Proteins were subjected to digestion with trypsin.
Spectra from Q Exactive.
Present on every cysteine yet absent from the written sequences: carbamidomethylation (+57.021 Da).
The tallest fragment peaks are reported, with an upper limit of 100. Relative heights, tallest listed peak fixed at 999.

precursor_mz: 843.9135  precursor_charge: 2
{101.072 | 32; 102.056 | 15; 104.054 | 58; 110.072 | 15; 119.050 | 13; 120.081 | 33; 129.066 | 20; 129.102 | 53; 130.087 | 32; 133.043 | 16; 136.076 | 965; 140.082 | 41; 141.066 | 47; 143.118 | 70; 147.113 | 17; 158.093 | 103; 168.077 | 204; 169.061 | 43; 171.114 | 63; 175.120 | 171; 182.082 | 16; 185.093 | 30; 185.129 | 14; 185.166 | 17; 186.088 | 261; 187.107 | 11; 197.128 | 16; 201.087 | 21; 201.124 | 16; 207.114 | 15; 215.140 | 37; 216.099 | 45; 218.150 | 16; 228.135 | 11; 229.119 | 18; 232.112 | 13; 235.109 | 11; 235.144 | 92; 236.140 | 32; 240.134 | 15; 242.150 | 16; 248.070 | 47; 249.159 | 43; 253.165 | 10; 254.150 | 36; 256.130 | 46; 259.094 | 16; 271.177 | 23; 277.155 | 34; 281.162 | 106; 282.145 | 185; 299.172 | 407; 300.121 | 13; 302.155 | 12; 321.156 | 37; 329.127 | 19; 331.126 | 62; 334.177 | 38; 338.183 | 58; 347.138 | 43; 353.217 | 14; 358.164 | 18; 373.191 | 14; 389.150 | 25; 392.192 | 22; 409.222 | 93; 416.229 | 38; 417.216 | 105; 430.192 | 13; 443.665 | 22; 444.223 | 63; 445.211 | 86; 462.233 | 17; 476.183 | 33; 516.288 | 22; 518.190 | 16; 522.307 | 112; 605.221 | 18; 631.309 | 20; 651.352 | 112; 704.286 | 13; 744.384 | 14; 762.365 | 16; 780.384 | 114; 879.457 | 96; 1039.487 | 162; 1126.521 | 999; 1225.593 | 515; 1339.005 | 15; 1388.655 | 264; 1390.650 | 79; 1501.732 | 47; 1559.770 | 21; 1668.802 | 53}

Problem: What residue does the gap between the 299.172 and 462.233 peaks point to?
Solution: Difference 163.061, in line with tyrosine (Y) (residue mass 163.063).

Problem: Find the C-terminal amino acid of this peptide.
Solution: Arginine, symbol R.

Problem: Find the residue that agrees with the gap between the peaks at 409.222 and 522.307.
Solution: Observed difference: 113.085. Matching residue: leucine or isoleucine (L/I). Residue mass: 113.084.

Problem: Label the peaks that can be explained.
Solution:
mz,ion
175.120,y1
338.183,y2
409.222,y3
522.307,y4
651.352,y5
780.384,y6
879.457,y7
1039.487,y8
1126.521,y9
1225.593,y10
1388.655,y11
1501.732,y12
186.088,b2
299.172,b3
462.233,b4
321.156,y2-NH3
392.192,y3-NH3
168.077,b2-H2O
169.061,b2-NH3
281.162,b3-H2O
282.145,b3-NH3
444.223,b4-H2O
445.211,b4-NH3
631.309,b6-NH3
101.072,a1
158.093,a2
271.177,a3
143.118,internal GL-CO
171.114,internal GL
185.129,internal IA
187.107,internal VS
201.124,internal VE-CO
207.114,internal AY-CO
229.119,internal VE
235.109,internal AY
248.070,internal SC
249.159,internal LY-CO
259.094,internal EE
277.155,internal LY
329.127,internal VSC-H2O
334.177,internal GLY
347.138,internal VSC
358.164,internal VEE
389.150,internal CVE
476.183,internal SCVE
518.190,internal CVEE
102.056,imm(E)
133.043,imm(C(cam))
136.076,imm(Y)

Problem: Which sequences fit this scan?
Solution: {"QGLYVSCVEEIAYR": 0.99}

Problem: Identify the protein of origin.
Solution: Glucose-1-phosphate thymidylyltransferase (HMPREF9195_00280, A0AA87NNK2, Treponema medium), residues 247 to 260.

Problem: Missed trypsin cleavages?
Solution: None were missed.